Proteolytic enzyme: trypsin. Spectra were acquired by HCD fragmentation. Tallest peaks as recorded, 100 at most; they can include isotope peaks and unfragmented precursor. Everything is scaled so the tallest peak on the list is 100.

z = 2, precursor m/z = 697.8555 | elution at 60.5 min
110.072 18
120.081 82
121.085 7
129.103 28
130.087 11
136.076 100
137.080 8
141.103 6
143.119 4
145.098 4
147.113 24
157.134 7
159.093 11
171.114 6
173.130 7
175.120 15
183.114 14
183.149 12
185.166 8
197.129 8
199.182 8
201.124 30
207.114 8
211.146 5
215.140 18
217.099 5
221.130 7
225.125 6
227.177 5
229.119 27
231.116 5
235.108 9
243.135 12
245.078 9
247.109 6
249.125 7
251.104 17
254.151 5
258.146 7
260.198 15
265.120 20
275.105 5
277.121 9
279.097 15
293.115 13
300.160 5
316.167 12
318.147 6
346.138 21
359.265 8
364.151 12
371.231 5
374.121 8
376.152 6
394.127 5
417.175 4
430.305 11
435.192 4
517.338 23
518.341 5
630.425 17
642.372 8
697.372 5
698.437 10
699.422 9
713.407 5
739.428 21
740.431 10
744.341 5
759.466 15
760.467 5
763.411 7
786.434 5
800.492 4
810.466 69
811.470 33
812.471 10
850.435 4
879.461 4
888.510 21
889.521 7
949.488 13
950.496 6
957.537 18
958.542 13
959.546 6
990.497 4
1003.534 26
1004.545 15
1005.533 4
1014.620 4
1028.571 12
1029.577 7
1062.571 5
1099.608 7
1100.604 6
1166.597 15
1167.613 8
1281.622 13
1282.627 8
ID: LDYDEEISAVLK
Posterior probability: 0.99
Alternatives: n/a
Modifications: none
Explained intensity: 36%
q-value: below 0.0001
Measured neutral mass: 1393.696 Da
What each peak is: 129.103 [y1-H2O] | 130.087 [y1-NH3] | 136.076 [Y immonium] | 137.080 [Y immonium isotope] | 147.113 [y1] | 201.124 [a2] | 229.119 [b2] | 258.146 [SAV internal] | 260.198 [y2] | 359.265 [y3] | 371.231 [y7-H2O^2+] | 374.121 [DEE internal] | 394.127 [DYD internal] | 430.305 [y4] | 517.338 [y5] | 518.341 [y5 isotope] | 630.425 [y6] | 759.466 [y7] | 760.467 [y7 isotope] | 888.510 [y8] | 889.521 [y8 isotope] | 1003.534 [y9] | 1004.545 [y9 isotope] | 1166.597 [y10] | 1281.622 [y11] | 1282.627 [y11 isotope]